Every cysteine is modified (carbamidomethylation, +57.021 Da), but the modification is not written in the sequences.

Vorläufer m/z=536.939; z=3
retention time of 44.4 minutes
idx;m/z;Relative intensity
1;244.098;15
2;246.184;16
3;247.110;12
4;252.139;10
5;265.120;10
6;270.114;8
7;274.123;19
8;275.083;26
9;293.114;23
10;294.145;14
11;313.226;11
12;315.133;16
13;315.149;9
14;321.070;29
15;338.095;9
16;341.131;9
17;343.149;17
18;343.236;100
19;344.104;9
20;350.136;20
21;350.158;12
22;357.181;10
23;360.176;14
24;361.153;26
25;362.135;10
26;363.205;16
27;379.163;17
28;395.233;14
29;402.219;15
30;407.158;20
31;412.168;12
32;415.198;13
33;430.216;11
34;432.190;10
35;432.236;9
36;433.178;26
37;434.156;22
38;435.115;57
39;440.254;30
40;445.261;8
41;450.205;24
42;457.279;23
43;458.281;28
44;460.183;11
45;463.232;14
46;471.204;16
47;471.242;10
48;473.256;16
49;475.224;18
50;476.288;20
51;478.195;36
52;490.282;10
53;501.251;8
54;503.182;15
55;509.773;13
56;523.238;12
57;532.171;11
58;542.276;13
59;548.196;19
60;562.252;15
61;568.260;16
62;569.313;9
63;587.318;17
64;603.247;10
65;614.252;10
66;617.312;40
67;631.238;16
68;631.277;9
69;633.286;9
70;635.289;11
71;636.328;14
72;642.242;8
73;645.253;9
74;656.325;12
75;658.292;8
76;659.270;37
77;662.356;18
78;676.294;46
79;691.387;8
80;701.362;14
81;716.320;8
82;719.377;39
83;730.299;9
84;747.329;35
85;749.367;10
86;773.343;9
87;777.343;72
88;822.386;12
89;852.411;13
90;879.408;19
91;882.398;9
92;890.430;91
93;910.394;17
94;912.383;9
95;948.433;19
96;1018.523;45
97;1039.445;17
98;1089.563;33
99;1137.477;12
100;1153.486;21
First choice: LGGEYAKLCCNPVK (prob. 0.99)
Matched intensity: 42%; Bond coverage: 9 of 13; Taxon: Homo sapiens; Order not shown by the fragments: L1-E4, V13-K14
Fragment assignments: 343.236 is y3; 890.430 is y7; 777.343 is y6; 435.115 is int. CCN; 1018.523 is y8; 617.312 is y5; 719.377 is b7; 1089.563 is y9; 440.254 is y4-NH3; 457.279 is y4; 434.156 is int. LCC; 476.288 is int. YAKL; 350.136 is int. GEY; 407.158 is int. GGEY; 548.196 is int. LCCN; 363.205 is int. YAK; 473.256 is int. AKLC; 246.184 is y2; 471.204 is int. CNPV; 562.252 is int. KLCC; 402.219 is int. KLC; 701.362 is b7-H2O; 532.171 is int. CCNP; 313.226 is int. AKL; 357.181 is b4; 691.387 is a7; 501.251 is y8-NH3++

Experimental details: Sample species: Homo sapiens. The sample: material: recombinant Sirt1; treatment: DSBU cross-linking; extract: AspN and trypsin digest. The protein sample was treated with trypsin for digestion.